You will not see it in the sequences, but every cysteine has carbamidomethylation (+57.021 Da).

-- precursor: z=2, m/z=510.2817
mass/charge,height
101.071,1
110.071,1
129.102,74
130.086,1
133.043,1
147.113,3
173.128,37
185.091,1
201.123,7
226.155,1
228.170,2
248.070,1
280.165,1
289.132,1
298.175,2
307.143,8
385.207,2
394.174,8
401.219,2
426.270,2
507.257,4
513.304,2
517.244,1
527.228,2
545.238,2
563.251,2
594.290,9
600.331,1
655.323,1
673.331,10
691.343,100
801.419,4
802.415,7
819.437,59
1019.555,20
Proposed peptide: TVKPSLSCK
Posterior probability: 99%
Calculated monoisotopic mass: 1018.5481 Da; Precursor mass error: +0.7 ppm; Bonds covered: 7 of 8; Observed mass: 1018.549 Da; Residues the ladder does not order: T1-V2
Labelled peaks: 129.10 is y1-H2O+, 130.09 is y1-NH3+, 133.04 is imm C(cam), 147.11 is y1+, 173.13 is a2+, 185.09 is int(PS), 201.12 is b2+, 226.16 is int(KP), 228.17 is int(VK), 248.07 is int(SC), 280.17 is int(PSL-H2O), 289.13 is y5-NH3++, 298.18 is int(PSL), 307.14 is y2+, 385.21 is int(PSLS), 394.17 is y3+, 401.22 is y7-H2O++, 426.27 is b4+, 507.26 is y4+, 513.30 is b5+, 545.24 is int(PSLSC), 594.29 is y5+, 673.33 is y6-H2O+, 691.34 is y6+, 802.42 is y7-NH3+, 819.44 is y7+, 1019.56 is precursor+

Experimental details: The peptides come from proteins digested with trypsin. Source instrument: Orbitrap Fusion Lumos.